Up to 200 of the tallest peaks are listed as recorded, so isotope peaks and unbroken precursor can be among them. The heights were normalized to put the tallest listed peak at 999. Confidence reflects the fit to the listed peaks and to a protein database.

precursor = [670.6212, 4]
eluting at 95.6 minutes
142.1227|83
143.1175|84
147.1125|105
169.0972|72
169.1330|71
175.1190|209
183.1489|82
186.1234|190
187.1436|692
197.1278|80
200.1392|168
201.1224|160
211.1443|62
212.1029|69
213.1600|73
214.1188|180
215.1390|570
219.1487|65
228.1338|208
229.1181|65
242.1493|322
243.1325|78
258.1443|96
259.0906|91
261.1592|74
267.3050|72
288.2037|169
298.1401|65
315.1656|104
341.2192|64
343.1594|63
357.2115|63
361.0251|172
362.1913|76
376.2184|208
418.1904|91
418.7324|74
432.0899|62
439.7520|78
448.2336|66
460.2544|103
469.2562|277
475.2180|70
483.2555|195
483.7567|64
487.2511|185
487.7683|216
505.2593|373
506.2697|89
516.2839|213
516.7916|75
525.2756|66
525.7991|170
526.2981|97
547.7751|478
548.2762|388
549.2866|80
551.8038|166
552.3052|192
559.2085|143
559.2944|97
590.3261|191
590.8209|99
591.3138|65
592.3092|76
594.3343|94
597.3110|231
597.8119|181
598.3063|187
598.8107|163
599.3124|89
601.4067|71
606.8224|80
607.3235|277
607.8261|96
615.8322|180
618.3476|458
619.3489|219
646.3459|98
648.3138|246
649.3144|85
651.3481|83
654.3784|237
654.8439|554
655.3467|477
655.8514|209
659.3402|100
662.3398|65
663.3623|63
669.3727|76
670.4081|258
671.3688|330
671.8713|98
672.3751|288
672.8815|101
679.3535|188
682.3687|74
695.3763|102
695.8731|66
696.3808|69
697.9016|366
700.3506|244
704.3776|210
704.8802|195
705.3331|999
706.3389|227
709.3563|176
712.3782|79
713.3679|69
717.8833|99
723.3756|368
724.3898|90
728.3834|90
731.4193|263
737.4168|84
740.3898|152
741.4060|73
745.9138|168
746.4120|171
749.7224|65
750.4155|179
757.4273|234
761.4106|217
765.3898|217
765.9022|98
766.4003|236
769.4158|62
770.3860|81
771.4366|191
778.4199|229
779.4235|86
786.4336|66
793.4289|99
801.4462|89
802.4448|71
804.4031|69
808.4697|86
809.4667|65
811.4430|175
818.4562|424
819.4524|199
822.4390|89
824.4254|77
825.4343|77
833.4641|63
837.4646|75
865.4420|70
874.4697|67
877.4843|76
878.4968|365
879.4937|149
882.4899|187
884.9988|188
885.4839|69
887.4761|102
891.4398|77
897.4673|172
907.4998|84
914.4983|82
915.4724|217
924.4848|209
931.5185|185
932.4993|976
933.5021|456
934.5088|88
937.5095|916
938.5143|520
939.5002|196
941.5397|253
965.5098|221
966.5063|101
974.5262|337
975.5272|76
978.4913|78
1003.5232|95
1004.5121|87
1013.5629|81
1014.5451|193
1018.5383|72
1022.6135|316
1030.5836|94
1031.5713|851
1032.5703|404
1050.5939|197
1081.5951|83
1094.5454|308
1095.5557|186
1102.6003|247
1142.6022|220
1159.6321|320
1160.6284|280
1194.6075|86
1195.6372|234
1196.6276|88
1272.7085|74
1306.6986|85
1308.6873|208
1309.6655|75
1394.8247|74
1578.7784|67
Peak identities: 147.11 y1, 186.12 int VN-CO, 187.14 a2, 197.13 b2-H2O, 200.14 int QV-CO, 201.12 int SL, 213.16 int VL, 214.12 int VN, 215.14 b2, 228.13 int QV, 229.12 int EV, 242.15 int LQ, 243.13 int EL, 258.14 y2-NH3, 259.09 int EE, 315.17 int NSL, 341.22 int VLQ, 357.21 y6-H2O(2+), 376.22 y3, 460.25 b9-H2O(2+), 469.26 b9(2+), 487.25 y4-H2O, 505.26 y4, 516.28 y9(2+), 525.80 b10(2+), 526.30 b10(2+) 13C, 590.33 b11(2+), 594.33 int PRPTAA, 618.35 y5, 619.35 y5 13C, 654.84 b12(2+), 655.35 b12(2+) 13C, 655.85 b12(2+) 13C2, 695.38 b13-H2O(2+), 695.87 b13-H2O(2+) 13C, 696.38 b13-H2O(2+) 13C2, 704.38 b13(2+), 704.88 b13(2+) 13C, 731.42 y6, 737.42 b7, 801.45 y7-NH3, 802.44 y7-NH3 13C, 808.47 b8, 809.47 b8 13C, 818.46 y7, 819.45 y7 13C, 822.44 y22(3+), 874.47 b16(2+), 914.50 y8-H2O, 915.47 y8-NH3, 931.52 b17(2+), 932.50 y8, 933.50 y8 13C, 934.51 y8 13C2, 937.51 b9, 938.51 b9 13C, 1013.56 y9-H2O, 1014.55 y9-NH3, 1031.57 y9, 1032.57 y9 13C, 1050.59 b10, 1142.60 y10-NH3, 1159.63 y10, 1160.63 y10 13C, 1272.71 y11, 1308.69 b12
Rank 1: LTPRPTAAELEEVLQVNSLIQ[Deamidated]TQK, 0.95
Molecular formula: C117H199N31O40
Monoisotopic mass: 2678.4491 Da
Mass error: +2.5 ppm
Explained intensity: 44%
Bonds covered: 17 of 23
From protein: Extended synaptotagmin-1 (ESYT1, Q9BSJ8)
Measured neutral mass: 2678.456 Da
Order not fixed by the main ion series: L1-T2, P3-A7, T22-Q23

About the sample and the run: Sample: Homo sapiens. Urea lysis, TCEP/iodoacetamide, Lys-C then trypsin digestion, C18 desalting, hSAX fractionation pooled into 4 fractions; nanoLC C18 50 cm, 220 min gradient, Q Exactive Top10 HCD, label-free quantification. Conditions of this sample: strain: NB4; material: cells; medium: RPMI-1640; method: label-free nanoLC-MS/MS, Q Exactive, Top10 HCD. Peptides were generated by digestion with trypsin. Fragmentation | HCD.